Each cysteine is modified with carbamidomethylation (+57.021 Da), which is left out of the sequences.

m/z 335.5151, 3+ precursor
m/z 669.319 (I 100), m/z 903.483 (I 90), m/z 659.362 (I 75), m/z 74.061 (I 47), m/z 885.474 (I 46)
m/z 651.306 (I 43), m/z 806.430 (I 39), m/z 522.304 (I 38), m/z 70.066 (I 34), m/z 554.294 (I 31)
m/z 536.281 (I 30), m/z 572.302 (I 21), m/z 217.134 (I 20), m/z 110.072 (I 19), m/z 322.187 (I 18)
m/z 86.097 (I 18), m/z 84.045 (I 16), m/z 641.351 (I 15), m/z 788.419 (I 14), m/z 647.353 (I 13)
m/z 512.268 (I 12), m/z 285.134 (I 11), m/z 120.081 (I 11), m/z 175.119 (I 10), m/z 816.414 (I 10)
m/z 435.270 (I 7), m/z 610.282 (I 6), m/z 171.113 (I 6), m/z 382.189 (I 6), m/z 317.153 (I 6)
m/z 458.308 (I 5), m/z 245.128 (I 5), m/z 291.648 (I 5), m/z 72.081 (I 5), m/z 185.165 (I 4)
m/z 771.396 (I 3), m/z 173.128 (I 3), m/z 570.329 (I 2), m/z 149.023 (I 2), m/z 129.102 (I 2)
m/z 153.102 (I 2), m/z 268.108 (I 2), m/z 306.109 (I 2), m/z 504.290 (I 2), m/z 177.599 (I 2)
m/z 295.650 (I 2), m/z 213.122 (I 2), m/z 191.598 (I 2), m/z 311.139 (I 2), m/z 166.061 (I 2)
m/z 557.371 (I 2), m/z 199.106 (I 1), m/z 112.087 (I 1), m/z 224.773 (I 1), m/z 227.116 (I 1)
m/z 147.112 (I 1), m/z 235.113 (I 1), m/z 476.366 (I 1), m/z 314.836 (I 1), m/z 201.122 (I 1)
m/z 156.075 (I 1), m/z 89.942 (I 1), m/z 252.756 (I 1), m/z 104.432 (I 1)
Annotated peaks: 175.12 (y1 +R); 322.19 (y2 +F); 435.27 (y3 +L); 522.30 (y4 +S); 659.36 (y5 +H); 806.43 (y6 +F); 903.48 (y7 +P); 199.11 (b2 +TP); 504.29 (y4-H2O); 641.35 (y5-H2O); 788.42 (y6-H2O); 885.47 (y7-H2O); 74.06 (a1); 171.11 (a2); 173.13 (int. SL-CO); 201.12 (int. SL); 217.13 (int. PF-CO); 245.13 (int. PF); 285.13 (int. FH); 382.19 (int. PFH); 70.07 (immonium P); 86.10 (immonium L/I); 110.07 (immonium H); 112.09 (immonium R-NH3); 120.08 (immonium F)
Peptide matches:
* TPFHSLFR (99%)
Modified residues: none | Chemical formula: C48H69N13O11 | Theoretical neutral mass: 1003.5240 Da | Precursor error: -0.5 ppm | Bonds covered: 7 of 7 | Observed mass: 1003.523 Da

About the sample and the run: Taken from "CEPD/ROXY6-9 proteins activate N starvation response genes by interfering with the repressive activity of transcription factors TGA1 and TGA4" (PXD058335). Species of origin: Arabidopsis thaliana. Sample conditions: strain: Col-0; material: root; treatment: biotin 150 µM, 1 h; extract: streptavidin pull-down of biotinylated proteins. Cleavage enzyme: trypsin. The spectra were recorded on Q Exactive HF. Peaks come from MaxQuant's processed lists, in which most multiply charged fragments are given as 1+.